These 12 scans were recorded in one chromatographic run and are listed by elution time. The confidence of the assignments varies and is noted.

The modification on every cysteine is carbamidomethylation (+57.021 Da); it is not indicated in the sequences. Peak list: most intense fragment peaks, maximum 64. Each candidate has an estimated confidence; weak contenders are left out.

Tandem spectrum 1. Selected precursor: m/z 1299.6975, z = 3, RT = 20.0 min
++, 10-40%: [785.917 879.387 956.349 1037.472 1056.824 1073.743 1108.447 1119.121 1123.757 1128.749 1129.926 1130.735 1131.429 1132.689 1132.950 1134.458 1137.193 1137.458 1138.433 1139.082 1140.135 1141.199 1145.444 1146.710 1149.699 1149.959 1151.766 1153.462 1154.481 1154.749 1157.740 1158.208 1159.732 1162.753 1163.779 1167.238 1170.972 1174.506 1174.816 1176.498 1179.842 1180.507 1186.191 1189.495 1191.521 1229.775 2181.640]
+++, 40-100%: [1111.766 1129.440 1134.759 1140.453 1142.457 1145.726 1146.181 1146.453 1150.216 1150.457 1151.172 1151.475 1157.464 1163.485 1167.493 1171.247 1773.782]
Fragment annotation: -
Likeliest peptide: not identified
Precursor neutral mass: 3896.071 Da

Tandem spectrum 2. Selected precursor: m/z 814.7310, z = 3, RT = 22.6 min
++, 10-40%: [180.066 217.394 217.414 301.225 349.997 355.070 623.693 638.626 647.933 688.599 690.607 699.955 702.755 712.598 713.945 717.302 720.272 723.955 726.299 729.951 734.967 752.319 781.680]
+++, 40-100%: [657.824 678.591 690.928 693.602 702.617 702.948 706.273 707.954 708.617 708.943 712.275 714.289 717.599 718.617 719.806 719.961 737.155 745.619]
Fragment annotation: -
Likeliest peptide: no confident match
Precursor neutral mass: 2441.171 Da

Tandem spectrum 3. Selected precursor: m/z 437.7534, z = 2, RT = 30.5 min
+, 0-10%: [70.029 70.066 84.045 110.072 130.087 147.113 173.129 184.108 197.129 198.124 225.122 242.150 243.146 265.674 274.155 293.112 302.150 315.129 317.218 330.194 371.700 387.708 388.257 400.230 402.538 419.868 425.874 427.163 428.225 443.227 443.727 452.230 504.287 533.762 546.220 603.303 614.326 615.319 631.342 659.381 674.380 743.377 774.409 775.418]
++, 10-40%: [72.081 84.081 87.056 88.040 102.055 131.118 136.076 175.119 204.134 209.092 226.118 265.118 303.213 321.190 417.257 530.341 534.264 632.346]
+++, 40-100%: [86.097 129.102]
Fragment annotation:
imm(V) 72.081
imm(K-17) 84.081
imm(N) 87.056
y1-18 129.102
y1-17 130.087
y1 147.113
a2 173.129
b5 443.227
y7 674.380
y8 775.418
Likeliest peptide: VTGANVSVK
Conf.: moderate, 70%
Precursor neutral mass: 873.492 Da
Likely co-fragmented peptide: NKYEDEINKR [z=3] - y1 175.119, b2 243.146, y2 303.213, y3 417.257, y4 530.341, y5 659.381, y6 774.409

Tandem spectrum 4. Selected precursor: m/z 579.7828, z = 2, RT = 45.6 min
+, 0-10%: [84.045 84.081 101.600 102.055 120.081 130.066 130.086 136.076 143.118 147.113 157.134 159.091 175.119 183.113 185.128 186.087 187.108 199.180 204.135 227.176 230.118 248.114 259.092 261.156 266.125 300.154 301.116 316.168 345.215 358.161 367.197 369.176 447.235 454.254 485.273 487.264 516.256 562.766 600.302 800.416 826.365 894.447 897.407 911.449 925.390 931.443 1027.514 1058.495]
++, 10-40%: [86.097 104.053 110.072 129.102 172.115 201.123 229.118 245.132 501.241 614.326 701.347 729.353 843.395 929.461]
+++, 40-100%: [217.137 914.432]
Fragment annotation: -
Likeliest peptide: unknown
Precursor neutral mass: 1157.551 Da

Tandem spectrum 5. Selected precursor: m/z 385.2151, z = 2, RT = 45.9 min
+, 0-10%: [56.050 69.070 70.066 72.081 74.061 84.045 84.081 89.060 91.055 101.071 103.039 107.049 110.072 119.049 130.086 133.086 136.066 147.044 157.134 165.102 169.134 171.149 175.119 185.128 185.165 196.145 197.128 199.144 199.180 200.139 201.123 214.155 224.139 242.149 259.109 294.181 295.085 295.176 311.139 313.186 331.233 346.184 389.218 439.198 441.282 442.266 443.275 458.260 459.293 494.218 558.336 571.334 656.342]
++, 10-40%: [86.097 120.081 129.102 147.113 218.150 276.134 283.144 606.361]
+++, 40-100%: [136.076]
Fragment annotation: -
Likeliest peptide: no confident match
Precursor neutral mass: 768.416 Da

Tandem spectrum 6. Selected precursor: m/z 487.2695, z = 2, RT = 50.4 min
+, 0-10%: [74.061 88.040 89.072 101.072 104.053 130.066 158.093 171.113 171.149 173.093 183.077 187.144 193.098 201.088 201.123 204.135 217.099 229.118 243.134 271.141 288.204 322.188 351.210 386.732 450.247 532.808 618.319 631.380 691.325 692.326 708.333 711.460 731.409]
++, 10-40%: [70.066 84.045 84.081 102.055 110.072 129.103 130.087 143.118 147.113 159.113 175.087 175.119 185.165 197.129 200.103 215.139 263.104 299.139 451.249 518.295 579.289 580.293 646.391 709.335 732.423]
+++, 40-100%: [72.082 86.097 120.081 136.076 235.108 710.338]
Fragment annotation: -
Likeliest peptide: none found
Precursor neutral mass: 972.524 Da

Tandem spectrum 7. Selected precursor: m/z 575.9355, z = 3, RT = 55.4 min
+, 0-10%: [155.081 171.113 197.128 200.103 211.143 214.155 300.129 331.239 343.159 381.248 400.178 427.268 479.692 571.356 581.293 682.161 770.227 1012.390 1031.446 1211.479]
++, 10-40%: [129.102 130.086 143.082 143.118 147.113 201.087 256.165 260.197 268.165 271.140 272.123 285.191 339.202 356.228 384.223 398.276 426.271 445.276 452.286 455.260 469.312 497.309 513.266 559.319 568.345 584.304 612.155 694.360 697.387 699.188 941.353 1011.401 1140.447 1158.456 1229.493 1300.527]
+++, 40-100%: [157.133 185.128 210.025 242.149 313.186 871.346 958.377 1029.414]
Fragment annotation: -
Likeliest peptide: not identified
Precursor neutral mass: 1724.785 Da

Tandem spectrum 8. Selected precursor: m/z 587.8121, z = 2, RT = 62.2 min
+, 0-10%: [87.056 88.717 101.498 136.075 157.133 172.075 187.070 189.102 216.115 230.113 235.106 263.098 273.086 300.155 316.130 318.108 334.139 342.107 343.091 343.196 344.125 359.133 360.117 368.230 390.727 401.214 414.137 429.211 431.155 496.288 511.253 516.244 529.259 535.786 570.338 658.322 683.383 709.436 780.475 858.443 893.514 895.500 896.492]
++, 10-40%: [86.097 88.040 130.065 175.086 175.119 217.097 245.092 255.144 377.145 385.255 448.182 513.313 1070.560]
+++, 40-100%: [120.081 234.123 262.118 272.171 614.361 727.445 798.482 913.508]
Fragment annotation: -
Likeliest peptide: not identified
Precursor neutral mass: 1173.610 Da

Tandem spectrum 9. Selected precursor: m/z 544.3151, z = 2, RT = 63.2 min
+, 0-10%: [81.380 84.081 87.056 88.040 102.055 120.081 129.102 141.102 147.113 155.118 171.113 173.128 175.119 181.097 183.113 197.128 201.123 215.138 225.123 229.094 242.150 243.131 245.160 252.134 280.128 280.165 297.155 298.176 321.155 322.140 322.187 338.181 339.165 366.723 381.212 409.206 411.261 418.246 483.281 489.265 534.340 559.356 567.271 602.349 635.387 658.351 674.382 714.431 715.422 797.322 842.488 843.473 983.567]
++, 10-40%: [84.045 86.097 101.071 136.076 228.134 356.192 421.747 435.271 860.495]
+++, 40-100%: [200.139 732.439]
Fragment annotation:
imm(Q-17) 84.045
imm(K-17) 84.081
imm(L/I) 86.097
a1 87.056
imm(Q) 101.071
y1-18 129.102
y1 147.113
internal TL-18 197.128
a2 200.139
internal TL 215.138
b2 228.134
internal IQ 242.150
b3-18 338.181
b3-17 339.165
b3 356.192
y6^2+ 366.723
y7-18^2+ 421.747
y6-18 714.431
y6 732.439
y7-18 842.488
y7-17 843.473
y7 860.495
Likeliest peptide: NIQGTLKWK
Conf.: very weak, 30%
Precursor neutral mass: 1086.616 Da

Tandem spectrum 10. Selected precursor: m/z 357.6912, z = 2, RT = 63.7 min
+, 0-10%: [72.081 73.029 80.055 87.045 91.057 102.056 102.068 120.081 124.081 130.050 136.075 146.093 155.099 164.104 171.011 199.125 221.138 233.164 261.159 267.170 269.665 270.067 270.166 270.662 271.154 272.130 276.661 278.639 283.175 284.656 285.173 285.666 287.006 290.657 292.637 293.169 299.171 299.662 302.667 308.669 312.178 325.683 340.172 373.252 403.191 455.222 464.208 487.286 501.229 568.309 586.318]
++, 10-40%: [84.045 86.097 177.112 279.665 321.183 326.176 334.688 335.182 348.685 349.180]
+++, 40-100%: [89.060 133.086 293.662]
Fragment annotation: -
Likeliest peptide: no confident match
Precursor neutral mass: 713.368 Da

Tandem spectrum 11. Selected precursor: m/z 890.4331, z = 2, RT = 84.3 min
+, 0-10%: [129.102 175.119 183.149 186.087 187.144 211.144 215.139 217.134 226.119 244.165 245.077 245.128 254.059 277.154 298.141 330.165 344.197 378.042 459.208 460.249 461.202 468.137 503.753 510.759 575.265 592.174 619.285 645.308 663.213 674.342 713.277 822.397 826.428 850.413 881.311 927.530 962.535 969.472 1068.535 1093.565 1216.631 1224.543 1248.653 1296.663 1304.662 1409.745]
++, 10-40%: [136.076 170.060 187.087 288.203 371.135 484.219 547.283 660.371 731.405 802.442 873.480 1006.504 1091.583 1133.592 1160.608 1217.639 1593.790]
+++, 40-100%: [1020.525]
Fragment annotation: -
Likeliest peptide: unidentified
Precursor neutral mass: 1778.852 Da

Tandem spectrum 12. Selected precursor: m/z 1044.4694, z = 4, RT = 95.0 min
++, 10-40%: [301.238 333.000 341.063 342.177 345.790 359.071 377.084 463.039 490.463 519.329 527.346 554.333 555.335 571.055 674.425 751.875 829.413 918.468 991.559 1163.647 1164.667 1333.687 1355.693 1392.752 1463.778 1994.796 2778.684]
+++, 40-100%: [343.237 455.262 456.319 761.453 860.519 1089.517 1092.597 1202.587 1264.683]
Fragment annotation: -
Likeliest peptide: unidentified
Precursor neutral mass: 4173.848 Da

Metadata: This sample is of Segatella baroniae B14 origin. Sample conditions: strain: B14; material: cells; medium: M2-B. The proteins underwent trypsin digestion. Mass spectrometer Q Exactive HF, fragmentation HCD.